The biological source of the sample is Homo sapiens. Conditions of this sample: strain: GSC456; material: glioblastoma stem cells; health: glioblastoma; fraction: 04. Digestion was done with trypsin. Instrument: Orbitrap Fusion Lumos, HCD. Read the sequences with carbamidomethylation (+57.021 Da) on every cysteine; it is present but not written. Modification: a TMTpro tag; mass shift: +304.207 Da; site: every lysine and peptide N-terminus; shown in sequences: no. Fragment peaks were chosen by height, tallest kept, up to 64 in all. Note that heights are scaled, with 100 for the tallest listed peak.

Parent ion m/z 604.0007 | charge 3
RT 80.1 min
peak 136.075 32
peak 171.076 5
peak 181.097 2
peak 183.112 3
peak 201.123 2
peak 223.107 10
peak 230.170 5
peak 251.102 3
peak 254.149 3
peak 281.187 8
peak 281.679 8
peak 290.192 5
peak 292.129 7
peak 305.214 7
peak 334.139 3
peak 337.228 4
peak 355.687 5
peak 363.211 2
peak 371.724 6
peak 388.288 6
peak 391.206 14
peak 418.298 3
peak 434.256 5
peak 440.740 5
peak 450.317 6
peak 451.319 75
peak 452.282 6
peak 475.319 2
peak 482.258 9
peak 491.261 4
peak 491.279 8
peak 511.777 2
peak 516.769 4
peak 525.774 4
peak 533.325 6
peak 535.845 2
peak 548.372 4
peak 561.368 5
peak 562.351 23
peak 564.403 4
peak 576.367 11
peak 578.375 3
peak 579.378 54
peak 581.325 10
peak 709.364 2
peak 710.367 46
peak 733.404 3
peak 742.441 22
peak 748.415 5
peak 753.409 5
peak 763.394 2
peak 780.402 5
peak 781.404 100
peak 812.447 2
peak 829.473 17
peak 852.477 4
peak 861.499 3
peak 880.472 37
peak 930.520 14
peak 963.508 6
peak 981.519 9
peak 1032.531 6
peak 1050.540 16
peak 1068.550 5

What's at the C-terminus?
The residue is lysine (K).

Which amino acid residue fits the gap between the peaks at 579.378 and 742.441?
The two peaks differ by 163.063; this matches tyrosine (Y), residue mass 163.063.

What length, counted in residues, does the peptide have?
It has 10 residues.

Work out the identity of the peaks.
b4 = 781.404 | y1 = 451.319 | y2 = 579.378 | b3 = 710.367 | b5 = 880.472 | immonium Y = 136.075 | y2-NH3 = 562.351 | y3 = 742.441 | y4 = 829.473 | b7-H2O = 1050.540 | y5 = 930.520 | b2 = 581.325 | int. SY-CO = 223.107 | b6 = 981.519 | y2-NH3^2 = 281.679 | intact tag = 305.214 | int. YQ = 292.129 | b1 = 452.282 | y3^2 = 371.724 | b6-H2O = 963.508 | y2-H2O = 561.368 | a4 = 753.409 | b7 = 1068.550 | y2^2 = 290.192 | a5 = 852.477 | int. SY = 251.102 | int. VT-H2O = 183.112 | b4-H2O = 763.394 | y3-NH3^2 = 363.211 | int. VT = 201.123 | y4-NH3 = 812.447

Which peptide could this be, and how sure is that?
FEEAVTSYQK (99%)

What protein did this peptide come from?
Small glutamine-rich tetratricopeptide repeat-containing protein beta (SGTB, Q96EQ0), residues 169 to 178.

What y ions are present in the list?
y1, y2, y3, y4 and y5.

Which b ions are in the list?
b1, b2, b3, b4, b5, b6 and b7.